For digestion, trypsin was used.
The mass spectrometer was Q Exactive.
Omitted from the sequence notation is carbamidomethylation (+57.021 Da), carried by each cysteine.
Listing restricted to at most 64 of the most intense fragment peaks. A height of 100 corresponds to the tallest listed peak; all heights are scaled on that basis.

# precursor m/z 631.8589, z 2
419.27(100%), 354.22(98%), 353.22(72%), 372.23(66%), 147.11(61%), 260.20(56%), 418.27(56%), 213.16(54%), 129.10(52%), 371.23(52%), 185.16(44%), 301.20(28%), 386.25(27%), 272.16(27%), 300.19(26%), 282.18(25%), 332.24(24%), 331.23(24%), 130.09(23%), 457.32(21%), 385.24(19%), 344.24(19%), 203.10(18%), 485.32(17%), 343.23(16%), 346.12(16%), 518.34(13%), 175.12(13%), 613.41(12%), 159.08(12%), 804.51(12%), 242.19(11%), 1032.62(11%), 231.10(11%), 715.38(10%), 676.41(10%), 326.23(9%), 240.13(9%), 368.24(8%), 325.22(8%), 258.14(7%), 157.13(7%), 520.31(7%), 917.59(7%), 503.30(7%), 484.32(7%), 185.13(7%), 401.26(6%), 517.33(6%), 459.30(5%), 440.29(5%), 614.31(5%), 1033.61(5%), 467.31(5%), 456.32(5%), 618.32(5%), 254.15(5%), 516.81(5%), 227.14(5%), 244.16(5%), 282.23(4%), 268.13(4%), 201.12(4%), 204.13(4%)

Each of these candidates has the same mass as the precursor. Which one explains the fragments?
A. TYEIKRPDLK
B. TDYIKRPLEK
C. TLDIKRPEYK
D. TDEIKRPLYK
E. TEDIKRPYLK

Best fit: E
b and y ions matched in the spectrum: 2 for A, 1 for B, 1 for C, 7 for D and 11 for E.

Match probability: 99%
Assignments:
  129.10 y1-18
  130.09 y1-17
  147.11 y1
  203.10 a2
  231.10 b2
  242.19 y2-18
  260.20 y2
  346.12 b3
  459.30 y7^2
  516.81 y8^2
  520.31 y4
  676.41 y5
  804.51 y6
  917.59 y7
  1032.62 y8